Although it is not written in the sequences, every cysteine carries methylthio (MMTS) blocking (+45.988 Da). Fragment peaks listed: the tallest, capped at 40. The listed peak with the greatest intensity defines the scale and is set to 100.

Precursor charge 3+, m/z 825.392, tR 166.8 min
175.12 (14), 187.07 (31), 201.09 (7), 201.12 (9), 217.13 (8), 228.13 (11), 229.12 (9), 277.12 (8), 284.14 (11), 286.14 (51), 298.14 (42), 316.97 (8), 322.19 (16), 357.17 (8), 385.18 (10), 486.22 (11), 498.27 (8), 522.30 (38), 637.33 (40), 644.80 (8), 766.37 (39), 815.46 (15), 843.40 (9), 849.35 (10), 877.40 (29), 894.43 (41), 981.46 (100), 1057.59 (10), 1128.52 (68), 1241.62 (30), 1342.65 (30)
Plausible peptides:
  GEVAEFDTPWTLFSQEDSIFR, probability 99%
Share of listed intensity explained: 84% | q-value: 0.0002 | Taxon: Saccharomyces cerevisiae | Residues whose order the peaks leave open: G1-E2, F6-T8, P9-W10, S18-I19
Matched peaks: 175.12 [y1]; 322.19 [y2]; 522.30 [y4]; 637.33 [y5]; 766.37 [y6]; 894.43 [y7]; 981.46 [y8]; 1128.52 [y9]; 1241.62 [y10]; 1342.65 [y11]; 187.07 [b2]; 286.14 [b3]; 357.17 [b4]; 486.22 [b5]; 849.35 [b8]; 877.40 [y7-NH3]; 201.09 [int AE]; 201.12 [int SI]; 229.12 [int EV]; 284.14 [int PW]; 385.18 [int TPW]; 498.27 [int PWTL]

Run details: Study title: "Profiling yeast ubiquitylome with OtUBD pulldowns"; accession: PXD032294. organism=Saccharomyces cerevisiae. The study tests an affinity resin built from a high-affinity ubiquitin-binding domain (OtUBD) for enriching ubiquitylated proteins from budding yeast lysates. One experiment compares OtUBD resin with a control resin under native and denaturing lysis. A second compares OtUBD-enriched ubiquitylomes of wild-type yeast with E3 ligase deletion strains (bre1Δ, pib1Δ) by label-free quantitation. Sample details: material: whole cell lysate, affinity pulldown eluate; medium: YPD; time: mid-exponential phase. The enzyme used for digestion was trypsin. Mass spectrometer: Q Exactive.